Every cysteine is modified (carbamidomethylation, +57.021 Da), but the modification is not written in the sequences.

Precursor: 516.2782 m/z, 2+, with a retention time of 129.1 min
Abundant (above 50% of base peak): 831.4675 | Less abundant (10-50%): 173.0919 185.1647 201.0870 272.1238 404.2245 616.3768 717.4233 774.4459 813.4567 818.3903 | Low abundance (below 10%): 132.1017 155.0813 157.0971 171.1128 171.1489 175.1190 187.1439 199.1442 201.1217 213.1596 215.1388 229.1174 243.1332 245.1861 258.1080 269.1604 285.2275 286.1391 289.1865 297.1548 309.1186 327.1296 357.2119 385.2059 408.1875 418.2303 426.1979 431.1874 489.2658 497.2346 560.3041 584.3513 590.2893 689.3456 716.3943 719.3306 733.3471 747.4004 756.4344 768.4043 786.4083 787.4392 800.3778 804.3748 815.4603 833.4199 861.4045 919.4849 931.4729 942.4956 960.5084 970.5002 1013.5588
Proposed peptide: AEGGTVIGTAR, 0.99
PTMs: none
Calculated monoisotopic mass: 1030.5407 Da
Intensity explained: 56%
Cleavage: one end was not made by the enzyme
Fragment annotation: 171.11 -> internal-IG; 173.09 -> a2+; 175.12 -> y1+; 185.16 -> internal-VI-CO; 201.09 -> b2+; 201.12 -> internal-TV; 213.16 -> internal-VI; 258.11 -> b3+; 404.22 -> y4+; 497.23 -> b6-H2O+; 616.38 -> y6+; 717.42 -> y7+; 756.43 -> y8-H2O+; 774.45 -> y8+; 813.46 -> y9-H2O+; 831.47 -> y9+; 942.50 -> y10-H2O+; 960.51 -> y10+

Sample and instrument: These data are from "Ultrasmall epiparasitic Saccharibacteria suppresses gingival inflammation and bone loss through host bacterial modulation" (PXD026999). Taxon: Schaalia odontolytica. The study asks how association with the ultrasmall epibiont Saccharibacteria (TM7) changes its host bacterium Schaalia odontolytica XH001 and its ability to induce periodontal inflammation. Cell wall proteomes of XH001 cultures with and without the TM7 epibiont (5 biological replicates each) were compared by nanoLC-MS/MS. Conditions of this sample: material: cell wall; medium: brain heart infusion (BHI) broth; time: 24 h growth; extract: mutanolysin-released cell wall proteins. The proteins had been digested by trypsin. Instrument | Orbitrap Fusion.